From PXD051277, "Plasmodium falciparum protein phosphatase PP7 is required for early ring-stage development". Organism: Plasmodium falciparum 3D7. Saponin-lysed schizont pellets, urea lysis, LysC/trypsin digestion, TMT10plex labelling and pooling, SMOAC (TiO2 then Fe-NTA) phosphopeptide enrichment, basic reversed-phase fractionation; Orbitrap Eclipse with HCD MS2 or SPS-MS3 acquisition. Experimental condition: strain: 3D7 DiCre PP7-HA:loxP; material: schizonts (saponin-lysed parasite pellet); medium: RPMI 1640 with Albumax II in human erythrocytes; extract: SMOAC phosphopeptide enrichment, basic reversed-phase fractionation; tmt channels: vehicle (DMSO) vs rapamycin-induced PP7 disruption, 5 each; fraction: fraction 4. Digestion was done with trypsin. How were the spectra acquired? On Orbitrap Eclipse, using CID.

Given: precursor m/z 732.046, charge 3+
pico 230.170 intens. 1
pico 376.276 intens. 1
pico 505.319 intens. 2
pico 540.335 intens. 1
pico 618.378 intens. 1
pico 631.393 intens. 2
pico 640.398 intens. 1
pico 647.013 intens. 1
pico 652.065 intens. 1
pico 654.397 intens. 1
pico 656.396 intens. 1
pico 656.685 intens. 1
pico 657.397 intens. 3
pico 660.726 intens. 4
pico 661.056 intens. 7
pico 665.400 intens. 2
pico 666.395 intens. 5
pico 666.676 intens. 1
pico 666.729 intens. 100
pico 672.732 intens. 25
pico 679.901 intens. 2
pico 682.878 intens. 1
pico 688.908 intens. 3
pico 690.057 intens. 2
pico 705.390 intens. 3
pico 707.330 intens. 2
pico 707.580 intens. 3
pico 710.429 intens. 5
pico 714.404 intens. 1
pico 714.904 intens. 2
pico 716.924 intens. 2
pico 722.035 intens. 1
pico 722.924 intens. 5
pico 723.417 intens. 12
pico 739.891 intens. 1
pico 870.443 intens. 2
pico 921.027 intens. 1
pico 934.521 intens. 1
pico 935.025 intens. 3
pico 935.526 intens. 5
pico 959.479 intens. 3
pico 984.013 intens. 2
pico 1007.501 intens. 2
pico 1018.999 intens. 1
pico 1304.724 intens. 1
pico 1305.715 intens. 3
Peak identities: 705.390 b7++; 665.400 y7-H3PO4++; 714.904 y7++ iso1; 714.404 y7++; 230.170 cleaved tag; 376.276 y1; 618.378 y3; 540.335 b3-H3PO4; 656.396 b7-H3PO4++; 739.891 b8-H3PO4++
Proposed sequence: (+229.16)-LQS(+79.97)ERK(+229.16)ES(+79.97)NQK(+229.16)
Reliability: probable, 90%
Modified residues: a TMT 6/10/11-plex tag on the N-terminus, phosphorylation on S3, a TMT 6/10/11-plex tag on K6, phosphorylation on S8 and a TMT 6/10/11-plex tag on K11 | Formula: C78[13C]12H157N22[15N]3O33P2 | Monoisotopic mass: 2193.1164 Da | Share of listed intensity explained: 6% | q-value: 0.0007 | Precursor neutral mass: 2193.116 Da